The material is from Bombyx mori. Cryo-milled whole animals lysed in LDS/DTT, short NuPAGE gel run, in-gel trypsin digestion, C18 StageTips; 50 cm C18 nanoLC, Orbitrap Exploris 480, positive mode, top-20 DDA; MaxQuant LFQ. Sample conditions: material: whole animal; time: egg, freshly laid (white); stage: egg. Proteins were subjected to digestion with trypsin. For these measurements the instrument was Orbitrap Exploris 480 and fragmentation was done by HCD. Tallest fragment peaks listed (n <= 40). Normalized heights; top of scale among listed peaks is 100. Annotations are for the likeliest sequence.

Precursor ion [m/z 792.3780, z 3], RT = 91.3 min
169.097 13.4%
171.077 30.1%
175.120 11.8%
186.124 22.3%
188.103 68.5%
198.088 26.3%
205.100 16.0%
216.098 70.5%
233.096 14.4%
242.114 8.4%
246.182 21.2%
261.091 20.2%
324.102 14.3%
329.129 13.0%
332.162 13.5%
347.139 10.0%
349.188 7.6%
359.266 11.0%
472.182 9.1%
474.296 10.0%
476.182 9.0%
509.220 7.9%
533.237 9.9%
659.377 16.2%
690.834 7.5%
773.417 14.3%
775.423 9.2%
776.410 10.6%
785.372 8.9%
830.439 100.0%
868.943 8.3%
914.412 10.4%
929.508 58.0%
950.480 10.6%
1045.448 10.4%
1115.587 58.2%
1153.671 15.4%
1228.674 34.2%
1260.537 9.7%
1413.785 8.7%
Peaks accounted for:
- y2 +VK, 246.182
- y3 +I, 359.266
- y4 +D, 474.296
- y6 +GQ, 659.377
- y7 +N, 773.417
- y8 +G, 830.439
- y9 +V, 929.508
- y10 +W, 1115.587
- y11 +L, 1228.674
- y12 +K[+57.0215], 1413.785
- y14 2+ +C[+57.0215]Y, 868.943
- y15 2+ +Y, 950.480
- b2 +NT, 216.098
- b3 +M, 347.139
- b4 +E, 476.182
- b9, 1260.537
- b2-H2O, 198.088
- b3-H2O, 329.129
- a2, 188.103
- internal TM-CO, 205.100
- internal TM, 233.096
- internal ME, 261.091
- internal YC[+57.0215], 324.102
- internal YK[+57.0215], 349.188
- internal C[+57.0215]YK[+57.0215], 509.220
Best candidate: NTMEYC[+57.0215]YK[+57.0215]LWVGNGQDIVK, 90%
Mods: carbamidomethylation on C6 and carbamidomethylation on K8 | Monoisotopic mass: 2374.1086 Da | Mass error: +1.5 ppm | Bonds covered: 14 of 18 | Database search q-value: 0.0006 | Precursor neutral mass: 2374.112 Da